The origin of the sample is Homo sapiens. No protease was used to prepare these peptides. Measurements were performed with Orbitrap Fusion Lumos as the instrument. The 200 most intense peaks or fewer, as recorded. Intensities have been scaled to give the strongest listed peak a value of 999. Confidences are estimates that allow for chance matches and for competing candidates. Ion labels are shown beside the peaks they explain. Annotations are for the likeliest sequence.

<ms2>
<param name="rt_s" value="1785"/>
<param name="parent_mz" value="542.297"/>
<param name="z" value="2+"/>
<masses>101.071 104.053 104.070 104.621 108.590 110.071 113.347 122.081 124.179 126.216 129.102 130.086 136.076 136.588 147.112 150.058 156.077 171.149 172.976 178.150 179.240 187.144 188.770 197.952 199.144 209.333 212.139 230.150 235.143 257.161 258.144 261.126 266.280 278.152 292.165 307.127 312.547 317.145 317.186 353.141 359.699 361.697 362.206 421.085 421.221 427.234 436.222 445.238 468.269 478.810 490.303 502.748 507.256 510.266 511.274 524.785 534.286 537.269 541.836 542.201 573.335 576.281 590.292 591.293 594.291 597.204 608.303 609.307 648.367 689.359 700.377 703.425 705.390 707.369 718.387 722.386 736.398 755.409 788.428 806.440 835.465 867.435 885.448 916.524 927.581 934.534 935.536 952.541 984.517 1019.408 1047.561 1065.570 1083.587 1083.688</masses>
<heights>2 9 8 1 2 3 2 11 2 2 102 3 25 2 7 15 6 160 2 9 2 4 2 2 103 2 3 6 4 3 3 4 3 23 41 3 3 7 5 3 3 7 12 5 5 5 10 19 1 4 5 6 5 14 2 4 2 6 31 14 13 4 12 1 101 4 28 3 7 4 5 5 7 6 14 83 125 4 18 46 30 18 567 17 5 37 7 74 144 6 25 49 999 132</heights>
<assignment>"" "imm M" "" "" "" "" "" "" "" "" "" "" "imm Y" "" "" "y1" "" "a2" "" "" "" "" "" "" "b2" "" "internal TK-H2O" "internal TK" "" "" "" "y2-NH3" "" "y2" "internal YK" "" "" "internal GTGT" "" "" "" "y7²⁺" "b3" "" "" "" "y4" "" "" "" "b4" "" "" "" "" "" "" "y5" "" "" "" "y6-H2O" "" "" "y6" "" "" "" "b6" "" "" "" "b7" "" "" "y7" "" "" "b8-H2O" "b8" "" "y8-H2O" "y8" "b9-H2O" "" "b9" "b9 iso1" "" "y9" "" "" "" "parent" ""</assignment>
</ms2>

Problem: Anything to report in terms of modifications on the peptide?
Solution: The answer is no.

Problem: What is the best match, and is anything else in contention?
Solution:
1. VVYKGTGTKM (99%)

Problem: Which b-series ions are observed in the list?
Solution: b2, b3, b4, b6, b7, b8 and b9.

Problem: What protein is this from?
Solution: Serine/threonine-protein kinase SBK1 (SBK1, Q52WX2), residues 70 to 79.

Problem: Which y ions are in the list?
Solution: y1, y2, y4, y5, y6, y7, y8 and y9.

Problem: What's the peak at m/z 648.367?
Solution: The peak at m/z 648.367 belongs to b6, i.e. the first 6 residues (VVYKGT), charge 1+.